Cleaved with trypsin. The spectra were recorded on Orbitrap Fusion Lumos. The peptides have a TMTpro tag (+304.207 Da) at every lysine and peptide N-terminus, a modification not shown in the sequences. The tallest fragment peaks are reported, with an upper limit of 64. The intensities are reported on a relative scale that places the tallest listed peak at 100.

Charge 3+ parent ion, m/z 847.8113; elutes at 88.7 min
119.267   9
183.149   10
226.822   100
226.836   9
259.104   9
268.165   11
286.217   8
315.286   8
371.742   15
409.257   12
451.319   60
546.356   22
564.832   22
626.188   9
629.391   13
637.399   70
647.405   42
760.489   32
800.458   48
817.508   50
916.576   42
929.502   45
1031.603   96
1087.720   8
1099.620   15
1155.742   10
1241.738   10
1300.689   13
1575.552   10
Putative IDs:
1. AGLTLGVDPLGGSGIEYWK, probability 0.99
PTMs: only the fixed ones
Chemical formula: C105[13C]14H187N23[15N]4O33
Calculated monoisotopic mass: 2540.4136 Da
Precursor mass error: -0.6 ppm
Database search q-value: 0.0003
Precursor neutral mass: 2540.412 Da
Peak identities:
y1	451.319
y2	637.399
y3	800.458
y4	929.502
y6	1099.620
y9	1300.689
b3	546.356
b4	647.405
b5	760.489
b6	817.508
b7	916.576
b8	1031.603
b10	1241.738
b4-H2O	629.391
int. GGSG	259.104
int. PLG	268.165